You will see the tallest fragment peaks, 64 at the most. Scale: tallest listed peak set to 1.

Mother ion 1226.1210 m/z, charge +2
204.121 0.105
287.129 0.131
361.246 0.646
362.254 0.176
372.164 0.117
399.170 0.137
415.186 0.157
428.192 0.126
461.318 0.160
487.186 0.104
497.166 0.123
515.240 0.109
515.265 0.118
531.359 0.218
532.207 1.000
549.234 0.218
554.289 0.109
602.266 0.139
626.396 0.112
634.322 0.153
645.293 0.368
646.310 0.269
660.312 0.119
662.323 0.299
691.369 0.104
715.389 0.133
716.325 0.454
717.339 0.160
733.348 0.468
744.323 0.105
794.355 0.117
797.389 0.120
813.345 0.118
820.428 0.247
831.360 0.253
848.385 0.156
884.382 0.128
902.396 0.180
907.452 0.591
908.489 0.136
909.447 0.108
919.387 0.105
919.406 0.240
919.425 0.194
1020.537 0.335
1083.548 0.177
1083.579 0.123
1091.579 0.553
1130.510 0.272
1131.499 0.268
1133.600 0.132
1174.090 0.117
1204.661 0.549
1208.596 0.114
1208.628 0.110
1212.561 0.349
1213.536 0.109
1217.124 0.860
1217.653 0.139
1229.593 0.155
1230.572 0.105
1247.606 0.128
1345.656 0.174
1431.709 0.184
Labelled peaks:
mz,ion
361.246,y3
415.186,internal DLAD
531.359,y5
532.207,b4-NH3
549.234,b4
634.322,a5
645.293,b5-NH3
662.323,b5
691.369,y6
716.325,b6-NH3
733.348,b6
820.428,y7
831.360,b7-NH3
848.385,b7
902.396,b8-NH3
907.452,y8
919.406,b8
1020.537,y9
1091.579,y10
1130.510,b10-H2O
1131.499,b10-NH3
1133.600,y21^2+
1204.661,y11
1217.124,precursor-H2O^2+
1229.593,b11-H2O
1230.572,b11-NH3
1247.606,b11
1431.709,b13
Suggested sequence: (+57.02)-QTFDLADAQTVLALSEC(+57.02)AVTLK (confidence 0.35) or QTFD(+57.02)LADAQTVLALSEC(+57.02)AVTLK (confidence 0.20)
The site of the modification is ambiguous.

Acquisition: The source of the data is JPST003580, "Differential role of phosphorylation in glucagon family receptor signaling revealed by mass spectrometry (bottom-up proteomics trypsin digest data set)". The sample analysed here came from Homo sapiens. Sample details: strain: FreeStyle 293-F; material: cells; treatment: vehicle (DMSO); time: 10 min. Cleaved with trypsin.